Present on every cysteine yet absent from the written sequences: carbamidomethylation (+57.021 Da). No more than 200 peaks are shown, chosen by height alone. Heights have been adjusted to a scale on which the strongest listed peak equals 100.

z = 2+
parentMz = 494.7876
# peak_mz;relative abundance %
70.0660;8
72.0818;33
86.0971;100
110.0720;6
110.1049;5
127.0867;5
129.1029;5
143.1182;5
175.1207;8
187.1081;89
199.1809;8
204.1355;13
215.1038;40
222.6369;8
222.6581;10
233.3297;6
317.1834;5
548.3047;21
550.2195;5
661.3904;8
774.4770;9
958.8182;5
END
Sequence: DVLLSSGIGK
Estimated confidence: probable, 90%
Modified residues: none
Mass error: +0.6 ppm
Explained intensity: 79%
Bonds covered: 4 of 9
From protein: TFIIS N-terminal domain-containing protein (SMACR_01588, A0A8S9A3T1)
Taxon: Sordaria macrospora
Measured neutral mass: 987.561 Da
Assignments: {"86.0971": "immonium L/I", "187.1081": "a2", "215.1038": "b2", "72.0818": "immonium V", "548.3047": "y6", "204.1355": "y2", "774.4770": "y8", "661.3904": "y7", "129.1029": "y1-18"}

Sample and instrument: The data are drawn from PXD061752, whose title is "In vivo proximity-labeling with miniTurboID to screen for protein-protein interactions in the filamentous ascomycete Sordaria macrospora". The biological material was derived from Sordaria macrospora. Conditions of this sample: material: mycelium, biotin affinity-enriched proteins; medium: Biomalt maize medium. Proteins were digested with trypsin. Source instrument: Q Exactive HF. Peaks come from MaxQuant's processed lists, in which most multiply charged fragments are given as 1+.